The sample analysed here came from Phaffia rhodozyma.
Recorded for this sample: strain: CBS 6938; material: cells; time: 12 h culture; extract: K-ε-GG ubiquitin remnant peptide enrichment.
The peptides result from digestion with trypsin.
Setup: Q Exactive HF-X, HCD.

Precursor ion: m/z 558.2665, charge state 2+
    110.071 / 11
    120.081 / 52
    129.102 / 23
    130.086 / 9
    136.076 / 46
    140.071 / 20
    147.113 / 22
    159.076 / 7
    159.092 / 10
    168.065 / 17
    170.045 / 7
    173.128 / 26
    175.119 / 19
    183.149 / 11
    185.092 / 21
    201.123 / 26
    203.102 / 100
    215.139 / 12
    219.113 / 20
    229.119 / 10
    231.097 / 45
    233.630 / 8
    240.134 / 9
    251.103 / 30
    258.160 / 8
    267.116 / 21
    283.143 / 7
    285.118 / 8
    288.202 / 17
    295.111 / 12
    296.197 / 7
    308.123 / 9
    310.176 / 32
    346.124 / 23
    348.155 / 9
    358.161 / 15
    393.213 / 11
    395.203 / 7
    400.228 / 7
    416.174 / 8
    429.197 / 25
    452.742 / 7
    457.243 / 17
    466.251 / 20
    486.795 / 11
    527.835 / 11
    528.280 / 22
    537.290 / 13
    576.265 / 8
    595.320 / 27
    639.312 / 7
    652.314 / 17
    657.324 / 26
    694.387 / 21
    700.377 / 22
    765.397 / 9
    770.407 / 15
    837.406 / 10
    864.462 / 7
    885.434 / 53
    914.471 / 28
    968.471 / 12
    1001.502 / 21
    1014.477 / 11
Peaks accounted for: 120.081 is imm F, 129.102 is y_1-H2O, 130.086 is y_1-NH3, 136.076 is imm Y, 147.113 is y_1, 201.123 is DI-CO internal, 203.102 is a_2, 219.113 is AF internal, 229.119 is DI internal, 231.097 is b_2, 310.176 is y_2, 346.124 is b_3, 348.155 is EAF internal, 358.161 is EDI internal, 429.197 is DIEA internal, 457.243 is y_3, 528.280 is y_4, 639.312 is y_5-H2O, 657.324 is y_5, 770.407 is y_6, 885.434 is y_7, 1014.477 is y_8
Peptide matches:
* TEDIEAFYK, probability 99%
Elemental formula: C51H74N10O18 | Theoretical neutral mass: 1114.5183 Da | Precursor error: +0.2 ppm | Share of listed intensity explained: 51% | Bond coverage: 8 of 8 | Protein match: Proteinase inhibitor, propeptide (A0A0F7SIV6) | Position in protein: 16-24 | Species: Phaffia rhodozyma | Measured neutral mass: 1114.518 Da | Residues whose order the peaks leave open: none